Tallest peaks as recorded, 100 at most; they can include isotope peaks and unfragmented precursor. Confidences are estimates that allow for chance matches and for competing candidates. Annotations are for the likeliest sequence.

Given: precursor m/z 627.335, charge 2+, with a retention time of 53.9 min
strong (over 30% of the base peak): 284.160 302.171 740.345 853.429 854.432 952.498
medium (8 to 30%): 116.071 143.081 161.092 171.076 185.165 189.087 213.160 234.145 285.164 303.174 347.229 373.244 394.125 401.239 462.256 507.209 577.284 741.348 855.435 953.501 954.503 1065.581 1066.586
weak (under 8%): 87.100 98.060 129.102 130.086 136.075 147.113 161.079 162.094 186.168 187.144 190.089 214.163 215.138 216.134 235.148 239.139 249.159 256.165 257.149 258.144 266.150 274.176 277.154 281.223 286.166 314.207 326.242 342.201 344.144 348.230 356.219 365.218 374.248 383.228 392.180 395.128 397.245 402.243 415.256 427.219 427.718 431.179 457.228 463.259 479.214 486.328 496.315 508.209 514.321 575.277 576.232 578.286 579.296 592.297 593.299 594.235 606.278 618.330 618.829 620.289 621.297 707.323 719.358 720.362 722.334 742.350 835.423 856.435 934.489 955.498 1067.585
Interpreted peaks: 147.113 [y1] | 234.145 [y2] | 347.229 [y3] | 462.256 [y4] | 577.284 [y5] | 740.345 [y6] | 853.429 [y7] | 427.219 [y7²⁺] | 952.498 [y8] | 1065.581 [y9] | 189.087 [b2] | 302.171 [b3] | 401.239 [b4] | 514.321 [b5] | 129.102 [y1-H2O] | 130.086 [y1-NH3] | 216.134 [y2-H2O] | 722.334 [y6-H2O] | 835.423 [y7-H2O] | 934.489 [y8-H2O] | 171.076 [b2-H2O] | 284.160 [b3-H2O] | 383.228 [b4-H2O] | 496.315 [b5-H2O] | 161.092 [a2] | 274.176 [a3] | 373.244 [a4] | 486.328 [a5] | 618.330 [precursor-H2O²⁺] | 185.165 [internal LV-CO] | 187.144 [internal TL-CO] | 213.160 [internal LV] | 215.138 [internal TL] | 249.159 [internal IY-CO] | 277.154 [internal IY] | 314.207 [internal TLV] | 326.242 [internal LVI] | 344.144 [internal DDL] | 392.180 [internal IYD] | 394.125 [internal YDD] | 431.179 [internal DDLS] | 507.209 [internal IYDD] | 136.075 [Y immonium] | 162.094 [a2 M+1] | 186.168 [internal LV-CO M+1] | 190.089 [b2 M+1] | 214.163 [internal LV M+1] | 235.148 [y2 M+1] | 285.164 [b3-H2O M+1] | 286.166 [b3-H2O M+2] | 303.174 [b3 M+1] | 348.230 [y3 M+1] | 374.248 [a4 M+1] | 395.128 [internal YDD M+1] | 402.243 [b4 M+1] | 427.718 [y7²⁺ M+1] | 463.259 [y4 M+1] | 508.209 [internal IYDD M+1] | 578.286 [y5 M+1] | 618.829 [precursor-H2O²⁺ M+1] | 741.348 [y6 M+1] | 742.350 [y6 M+2] | 854.432 [y7 M+1] | 855.435 [y7 M+2] | 856.435 [y7 M+3] | 953.501 [y8 M+1] | 954.503 [y8 M+2] | 955.498 [y8 M+3] | 1066.586 [y9 M+1] | 1067.585 [y9 M+2]
Candidate sequences: {"STLVIYDDLSK": 0.99}
Modified residues: none
Chemical formula: C56H92N12O20
Cleavages seen: 9 of 10
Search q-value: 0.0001
Taxon: Synechocystis sp.

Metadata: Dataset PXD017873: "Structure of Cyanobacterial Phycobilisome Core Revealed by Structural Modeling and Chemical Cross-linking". The sample derives from Synechocystis sp. PCC 6803 substr. GT-S. Sample conditions: treatment: BS3 chemical cross-linking. The proteins had been digested by trypsin. What were the spectra measured on? Q Exactive HF.